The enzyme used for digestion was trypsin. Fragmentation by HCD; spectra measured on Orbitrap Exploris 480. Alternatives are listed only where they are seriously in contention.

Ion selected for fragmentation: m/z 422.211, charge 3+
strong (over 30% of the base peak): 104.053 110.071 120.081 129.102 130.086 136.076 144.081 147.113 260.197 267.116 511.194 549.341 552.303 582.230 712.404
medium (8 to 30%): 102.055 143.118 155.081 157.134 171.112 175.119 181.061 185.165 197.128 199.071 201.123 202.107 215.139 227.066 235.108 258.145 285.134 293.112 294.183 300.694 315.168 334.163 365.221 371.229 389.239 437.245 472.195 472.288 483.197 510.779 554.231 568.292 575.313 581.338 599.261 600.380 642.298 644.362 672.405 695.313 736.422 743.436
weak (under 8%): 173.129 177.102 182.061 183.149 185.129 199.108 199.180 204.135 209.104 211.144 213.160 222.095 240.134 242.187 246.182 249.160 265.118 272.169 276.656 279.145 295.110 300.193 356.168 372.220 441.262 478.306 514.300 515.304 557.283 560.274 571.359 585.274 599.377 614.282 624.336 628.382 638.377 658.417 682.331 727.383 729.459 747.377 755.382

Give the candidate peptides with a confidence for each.
EDFHAIYELK (prob. 0.99)

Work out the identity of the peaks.
102.055 a1 | 110.071 immonium H | 120.081 immonium F | 129.102 y1-H2O | 130.086 y1-NH3 | 136.076 immonium Y | 147.113 y1 | 157.134 internal-AI-CO | 185.129 internal-AI | 209.104 internal-HA | 227.066 b2-H2O | 242.187 y2-H2O | 260.197 y2 | 265.118 internal-YE-CO | 276.656 y4^2 | 285.134 internal-FH | 293.112 internal-YE | 371.229 y3-H2O | 389.239 y3 | 437.245 y7^2 | 510.779 y8^2 | 511.194 b4-H2O | 552.303 y4 | 568.292 y9^2 | 582.230 b5-H2O | 695.313 b6-H2O | 736.422 y6

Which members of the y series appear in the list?
y1, y2, y3, y4, y6, y7, y8 and y9.

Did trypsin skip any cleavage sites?
No missed cleavages.